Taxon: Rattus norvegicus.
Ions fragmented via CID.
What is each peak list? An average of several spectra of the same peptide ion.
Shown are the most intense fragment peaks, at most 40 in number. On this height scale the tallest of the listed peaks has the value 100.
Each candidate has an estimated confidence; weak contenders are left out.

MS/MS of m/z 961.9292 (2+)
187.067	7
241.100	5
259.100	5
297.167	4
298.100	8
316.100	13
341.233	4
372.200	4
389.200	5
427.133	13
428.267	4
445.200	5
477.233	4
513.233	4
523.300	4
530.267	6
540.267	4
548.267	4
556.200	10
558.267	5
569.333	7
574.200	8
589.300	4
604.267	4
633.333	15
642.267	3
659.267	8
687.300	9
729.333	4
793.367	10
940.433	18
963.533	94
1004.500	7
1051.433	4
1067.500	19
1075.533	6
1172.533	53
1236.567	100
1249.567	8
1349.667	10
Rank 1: EEGEELPAQFC[Carbamidomethyl]PM[Oxidation]ELK
How sure: strong
Also possible: n/a
Mods: carbamidomethylation on C11 and oxidation on M13 | Molecular formula: C82H127N19O30S2 | Bond coverage: 6 of 15 | Organism: Rattus norvegicus
Annotation: 633.333 [y5+]; 793.367 [y6+]; 940.433 [y7+]; 1236.567 [y10+]; 1349.667 [y11+]; 259.100 [b2+]; 574.200 [b5+]; 687.300 [b6+]; 569.333 [y5-CH4SO+]; 1004.500 [y8-CH4SO+]; 1075.533 [y9-CH4SO+]; 298.100 [b3-H2O+]; 556.200 [b5-H2O+]; 604.267 [internal-PAQFC[Carbamidomethyl]]